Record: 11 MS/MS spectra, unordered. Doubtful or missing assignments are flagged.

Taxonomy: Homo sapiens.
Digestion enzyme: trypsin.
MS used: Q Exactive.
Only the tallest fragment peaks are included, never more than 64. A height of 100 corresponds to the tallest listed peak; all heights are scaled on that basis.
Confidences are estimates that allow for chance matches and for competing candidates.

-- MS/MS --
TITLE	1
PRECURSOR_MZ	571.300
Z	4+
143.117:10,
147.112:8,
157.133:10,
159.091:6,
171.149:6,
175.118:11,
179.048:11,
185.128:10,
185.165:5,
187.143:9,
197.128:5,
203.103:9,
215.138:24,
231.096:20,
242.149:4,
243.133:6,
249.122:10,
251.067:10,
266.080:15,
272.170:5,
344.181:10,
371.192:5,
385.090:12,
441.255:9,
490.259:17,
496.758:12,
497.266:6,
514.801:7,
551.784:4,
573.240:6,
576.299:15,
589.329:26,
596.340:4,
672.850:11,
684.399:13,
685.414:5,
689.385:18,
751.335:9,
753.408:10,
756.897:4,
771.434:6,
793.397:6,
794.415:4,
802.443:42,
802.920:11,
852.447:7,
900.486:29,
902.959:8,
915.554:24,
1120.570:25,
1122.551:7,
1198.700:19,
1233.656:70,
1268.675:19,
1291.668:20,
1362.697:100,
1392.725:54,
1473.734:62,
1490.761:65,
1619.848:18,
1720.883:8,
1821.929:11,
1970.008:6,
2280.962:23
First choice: IAEFTTNLTEEEEK[Methyl]SKSLAK
Confidence: 10%
Competing matches: IAEFTTNLTEEEEKSK[Methyl]SLAK, probability 10%
Ions assigned, taking the likeliest candidate: y1 = 147.11 | a2 = 157.13 | b2 = 185.13 | y13^2+ = 753.41 | y15-NH3^2+ = 852.45 | y16-NH3^2+ = 902.96 | b10 = 1120.57 | y11 = 1291.67 | y12 = 1392.73 | y14 = 1619.85 | y15 = 1720.88 | y16 = 1821.93

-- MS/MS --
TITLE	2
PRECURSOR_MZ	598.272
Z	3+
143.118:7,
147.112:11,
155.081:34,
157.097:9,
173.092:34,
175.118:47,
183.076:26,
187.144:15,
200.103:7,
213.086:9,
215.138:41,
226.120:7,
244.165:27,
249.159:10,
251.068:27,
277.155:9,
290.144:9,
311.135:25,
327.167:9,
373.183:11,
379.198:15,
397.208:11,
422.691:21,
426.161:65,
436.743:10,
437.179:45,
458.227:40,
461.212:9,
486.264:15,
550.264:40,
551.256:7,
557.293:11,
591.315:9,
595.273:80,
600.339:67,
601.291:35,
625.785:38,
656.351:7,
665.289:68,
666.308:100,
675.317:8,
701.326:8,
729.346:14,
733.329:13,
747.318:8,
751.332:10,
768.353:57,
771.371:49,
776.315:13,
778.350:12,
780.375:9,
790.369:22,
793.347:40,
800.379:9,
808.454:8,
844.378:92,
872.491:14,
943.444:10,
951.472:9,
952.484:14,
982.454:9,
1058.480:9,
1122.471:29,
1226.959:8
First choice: EAQDVKDVDQN[Deamidated]LM[Oxidation]DR
Confidence: 99%
Competing matches: none
Monoisotopic mass: 1791.7945 Da; Explained intensity: 54%
Ions assigned: a2 = 173.09 | y1 = 175.12 | b2-H2O = 183.08 | int. AQ = 200.10 | y2 = 290.14 | b3-H2O = 311.14 | b6-H2O^2+ = 327.17 | y3-CH4SO = 373.18 | b4-H2O = 426.16 | y3 = 437.18 | y4-CH4SO = 486.26 | y4 = 550.26 | y5-CH4SO = 601.29 | y10^2+ = 625.79 | y5 = 665.29 | y11-H2O^2+ = 666.31 | y11^2+ = 675.32 | y6-CH4SO = 729.35 | b7-H2O = 768.35 | y6-NH3 = 776.32 | y6 = 793.35 | y7-CH4SO = 844.38 | y8-CH4SO = 943.44 | y9 = 1122.47

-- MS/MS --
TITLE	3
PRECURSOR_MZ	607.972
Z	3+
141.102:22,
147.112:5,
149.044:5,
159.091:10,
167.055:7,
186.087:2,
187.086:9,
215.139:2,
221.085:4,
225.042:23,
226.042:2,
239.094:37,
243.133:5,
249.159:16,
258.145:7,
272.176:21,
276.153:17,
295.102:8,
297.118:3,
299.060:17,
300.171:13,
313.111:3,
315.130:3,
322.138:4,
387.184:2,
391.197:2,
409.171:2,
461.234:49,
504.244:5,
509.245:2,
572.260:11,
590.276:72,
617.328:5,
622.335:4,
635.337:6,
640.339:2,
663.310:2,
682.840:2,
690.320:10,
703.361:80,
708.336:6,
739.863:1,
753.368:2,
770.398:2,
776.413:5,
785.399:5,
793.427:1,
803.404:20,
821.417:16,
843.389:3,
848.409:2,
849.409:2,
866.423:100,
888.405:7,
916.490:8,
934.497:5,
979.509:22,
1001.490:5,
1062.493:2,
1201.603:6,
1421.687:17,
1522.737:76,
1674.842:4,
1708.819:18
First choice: unassigned

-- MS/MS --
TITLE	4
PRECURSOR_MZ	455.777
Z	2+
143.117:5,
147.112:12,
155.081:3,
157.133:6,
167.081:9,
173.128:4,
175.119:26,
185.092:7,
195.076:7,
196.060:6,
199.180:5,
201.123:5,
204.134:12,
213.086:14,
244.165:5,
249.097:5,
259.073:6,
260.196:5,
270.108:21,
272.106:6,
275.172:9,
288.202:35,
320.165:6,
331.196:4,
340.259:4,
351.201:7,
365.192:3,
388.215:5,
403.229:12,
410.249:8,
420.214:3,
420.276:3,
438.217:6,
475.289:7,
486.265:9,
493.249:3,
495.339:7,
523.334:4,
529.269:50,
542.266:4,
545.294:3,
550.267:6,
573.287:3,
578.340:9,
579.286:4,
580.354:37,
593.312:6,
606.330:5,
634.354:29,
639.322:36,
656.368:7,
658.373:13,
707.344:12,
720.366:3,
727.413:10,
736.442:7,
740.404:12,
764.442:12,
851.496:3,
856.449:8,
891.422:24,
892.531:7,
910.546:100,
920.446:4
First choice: [Delta:H(2)C(2)]-RLNIGPSK
Confidence: 25%
Competing matches: none
Ions assigned: y1 = 147.11 | y3 = 331.20 | y4 = 388.22 | b3 = 410.25 | a4 = 495.34 | b4 = 523.33 | b5 = 580.35 | a7 = 736.44 | b7 = 764.44 | parent = 910.55

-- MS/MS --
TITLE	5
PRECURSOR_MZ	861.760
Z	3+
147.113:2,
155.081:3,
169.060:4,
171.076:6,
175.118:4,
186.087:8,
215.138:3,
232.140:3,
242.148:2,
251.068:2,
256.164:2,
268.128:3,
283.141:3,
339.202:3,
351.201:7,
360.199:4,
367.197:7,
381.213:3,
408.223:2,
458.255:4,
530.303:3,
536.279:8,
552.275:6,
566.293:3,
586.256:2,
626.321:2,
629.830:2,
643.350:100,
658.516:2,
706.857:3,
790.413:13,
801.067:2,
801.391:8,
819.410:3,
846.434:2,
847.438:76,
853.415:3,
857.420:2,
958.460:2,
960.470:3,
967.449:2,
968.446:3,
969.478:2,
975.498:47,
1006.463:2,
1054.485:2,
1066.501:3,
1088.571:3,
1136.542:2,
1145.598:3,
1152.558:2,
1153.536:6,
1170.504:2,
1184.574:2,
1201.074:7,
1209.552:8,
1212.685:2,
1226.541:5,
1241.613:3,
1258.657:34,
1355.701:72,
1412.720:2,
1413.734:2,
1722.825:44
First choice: unassigned

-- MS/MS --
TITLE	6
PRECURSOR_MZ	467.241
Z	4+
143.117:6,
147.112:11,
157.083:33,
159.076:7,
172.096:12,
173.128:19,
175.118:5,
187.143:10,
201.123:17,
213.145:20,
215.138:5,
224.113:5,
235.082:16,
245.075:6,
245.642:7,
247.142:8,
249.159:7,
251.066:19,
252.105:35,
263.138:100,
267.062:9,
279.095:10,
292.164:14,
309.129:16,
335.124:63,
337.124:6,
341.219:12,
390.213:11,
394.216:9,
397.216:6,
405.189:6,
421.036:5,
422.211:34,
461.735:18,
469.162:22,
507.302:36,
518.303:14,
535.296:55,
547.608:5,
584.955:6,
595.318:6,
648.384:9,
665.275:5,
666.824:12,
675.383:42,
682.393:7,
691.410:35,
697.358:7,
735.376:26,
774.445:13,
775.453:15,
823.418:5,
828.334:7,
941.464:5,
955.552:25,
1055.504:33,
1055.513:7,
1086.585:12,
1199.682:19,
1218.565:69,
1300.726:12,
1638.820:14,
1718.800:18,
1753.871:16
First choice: INHGILYDEEKYKPF
Confidence: 99%
Competing matches: none
Monoisotopic mass: 1864.9359 Da; Explained intensity: 38%
Ions assigned: y2 = 263.14 | int. NHG = 309.13 | a4 = 394.22 | b7-H2O^2+ = 397.22 | b4-NH3 = 405.19 | b4 = 422.21 | y7-H2O^2+ = 461.74 | a5 = 507.30 | b5 = 535.30 | y14^3+ = 584.96 | b6 = 648.38 | y5 = 682.39 | y8 = 1055.50 | b9 = 1055.51 | y9 = 1218.57 | y13 = 1638.82

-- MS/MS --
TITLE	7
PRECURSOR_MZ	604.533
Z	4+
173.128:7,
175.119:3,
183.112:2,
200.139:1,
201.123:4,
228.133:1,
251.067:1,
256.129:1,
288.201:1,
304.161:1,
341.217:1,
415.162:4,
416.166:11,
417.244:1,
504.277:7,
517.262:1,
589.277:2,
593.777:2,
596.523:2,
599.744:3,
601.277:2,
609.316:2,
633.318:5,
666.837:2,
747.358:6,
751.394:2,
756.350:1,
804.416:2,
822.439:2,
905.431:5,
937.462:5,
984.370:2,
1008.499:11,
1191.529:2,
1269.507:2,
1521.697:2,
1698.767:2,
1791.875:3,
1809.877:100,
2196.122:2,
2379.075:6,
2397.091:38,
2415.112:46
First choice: QVQSLTC[Carbamidomethyl]EVDALKGTNESLER, carrying a calcium ion in place of two protons (+37.947 Da) at an undetermined site
Confidence: 40%
Competing matches: none
Ions assigned: y1 = 175.12 | a2 = 200.14 | b2 = 228.13 | y2 = 304.16 | y3 = 417.24 | y4 = 504.28 | y9^2+ = 517.26 | y11^2+ = 609.32 | y5 = 633.32 | y12^2+ = 666.84 | y6 = 747.36 | y8 = 905.43 | b8 = 984.37 | b11 = 1269.51 | parent = 2415.11

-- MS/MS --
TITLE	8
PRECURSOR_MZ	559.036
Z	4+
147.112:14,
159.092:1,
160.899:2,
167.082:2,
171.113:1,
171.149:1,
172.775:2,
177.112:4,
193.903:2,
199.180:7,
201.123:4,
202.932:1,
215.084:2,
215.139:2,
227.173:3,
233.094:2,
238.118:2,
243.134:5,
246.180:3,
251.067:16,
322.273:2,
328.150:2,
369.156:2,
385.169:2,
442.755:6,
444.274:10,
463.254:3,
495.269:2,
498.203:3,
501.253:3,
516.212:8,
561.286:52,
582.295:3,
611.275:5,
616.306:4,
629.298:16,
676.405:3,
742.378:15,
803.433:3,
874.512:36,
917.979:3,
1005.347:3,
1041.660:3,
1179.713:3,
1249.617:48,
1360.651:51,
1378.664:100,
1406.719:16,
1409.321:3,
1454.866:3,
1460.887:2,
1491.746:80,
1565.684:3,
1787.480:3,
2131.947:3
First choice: MGPTELLIEMEDWK[Methyl]GDKVK
Confidence: 40%
Competing matches: MGPTELLIEMEDWKGDK[Methyl]VK, probability 40%; MGPTELLIEMEDWKGD[Methyl]KVK, probability 5%
Ions assigned, taking the likeliest candidate: y1 = 147.11 | imm W = 159.09 | int. LL-CO = 199.18 | int. EL-CO = 215.14 | int. LL = 227.17 | int. EL = 243.13 | y2 = 246.18 | int. PTE = 328.15 | b4-H2O = 369.16 | int. GPTE = 385.17 | y8^2+ = 495.27 | b5-H2O = 498.20 | b5 = 516.21 | y10-H2O^2+ = 616.31 | b6 = 629.30 | b7 = 742.38 | y7 = 874.51 | y10 = 1249.62 | y11-H2O = 1360.65 | y11 = 1378.66 | y12 = 1491.75

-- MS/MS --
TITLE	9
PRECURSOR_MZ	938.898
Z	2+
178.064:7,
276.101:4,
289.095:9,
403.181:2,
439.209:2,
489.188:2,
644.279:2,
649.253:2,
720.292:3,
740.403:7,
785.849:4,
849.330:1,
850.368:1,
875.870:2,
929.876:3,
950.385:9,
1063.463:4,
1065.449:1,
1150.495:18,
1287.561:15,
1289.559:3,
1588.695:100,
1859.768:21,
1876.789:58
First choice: C[Carbamidomethyl]QPGFHSLTEAGC[Carbamidomethyl]RPC[Carbamidomethyl]
Confidence: 99%
Competing matches: none
Monoisotopic mass: 1875.7815 Da; Explained intensity: 83%
Ions assigned: y2 = 276.10 | b2 = 289.10 | int. PGFH = 439.21 | y11^2+ = 644.28 | y5 = 649.25 | y6 = 720.29 | y14-H2O^2+ = 785.85 | y7 = 849.33 | y15-NH3^2+ = 850.37 | y8 = 950.39 | y9 = 1063.46 | y10 = 1150.50 | y11 = 1287.56 | y14 = 1588.70 | parent = 1876.79

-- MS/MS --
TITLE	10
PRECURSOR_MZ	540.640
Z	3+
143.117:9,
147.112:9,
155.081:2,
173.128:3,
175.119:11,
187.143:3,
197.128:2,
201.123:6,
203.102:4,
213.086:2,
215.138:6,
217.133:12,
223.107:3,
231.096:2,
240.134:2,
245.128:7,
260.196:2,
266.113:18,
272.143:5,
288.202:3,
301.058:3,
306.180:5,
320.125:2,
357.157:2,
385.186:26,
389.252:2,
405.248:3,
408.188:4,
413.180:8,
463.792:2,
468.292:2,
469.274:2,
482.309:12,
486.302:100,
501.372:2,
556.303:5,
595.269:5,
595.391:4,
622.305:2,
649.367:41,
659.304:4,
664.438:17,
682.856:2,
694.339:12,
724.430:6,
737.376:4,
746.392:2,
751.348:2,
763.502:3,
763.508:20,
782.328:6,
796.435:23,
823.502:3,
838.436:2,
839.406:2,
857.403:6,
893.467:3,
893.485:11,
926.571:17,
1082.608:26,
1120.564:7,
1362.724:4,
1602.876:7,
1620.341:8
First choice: KESYSVYVYK[Methyl]VLK
Confidence: 85%
Competing matches: none
Monoisotopic mass: 1618.8970 Da; Explained intensity: 17%
Ions assigned: y1 = 147.11 | b2-H2O = 240.13 | y2 = 260.20 | y7^2+ = 463.79 | y4 = 501.37 | b5 = 595.27 | y5 = 664.44 | b6 = 694.34 | y6 = 763.51 | b7 = 857.40 | y7 = 926.57

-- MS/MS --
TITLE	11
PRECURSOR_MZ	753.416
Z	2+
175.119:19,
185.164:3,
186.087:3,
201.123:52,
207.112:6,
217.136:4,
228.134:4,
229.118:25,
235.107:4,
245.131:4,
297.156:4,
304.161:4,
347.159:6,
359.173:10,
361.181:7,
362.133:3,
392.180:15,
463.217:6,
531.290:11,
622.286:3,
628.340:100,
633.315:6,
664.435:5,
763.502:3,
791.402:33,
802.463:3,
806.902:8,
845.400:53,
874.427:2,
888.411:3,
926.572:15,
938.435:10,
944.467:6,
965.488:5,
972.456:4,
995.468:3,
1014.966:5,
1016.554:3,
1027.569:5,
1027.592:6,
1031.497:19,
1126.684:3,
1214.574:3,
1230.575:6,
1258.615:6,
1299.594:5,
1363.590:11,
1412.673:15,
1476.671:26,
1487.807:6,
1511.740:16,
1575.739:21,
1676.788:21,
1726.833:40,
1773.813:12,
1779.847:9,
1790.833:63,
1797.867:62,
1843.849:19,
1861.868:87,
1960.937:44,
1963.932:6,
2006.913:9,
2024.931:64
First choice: ESYSIYVYK[Methyl]VLK
Confidence: 25%
Competing matches: ESYSIYIYKVLK, probability 5%
Ions assigned, taking the likeliest candidate: b3-H2O = 362.13 | y5 = 664.44 | y6 = 763.50 | y7 = 926.57 | y9 = 1126.68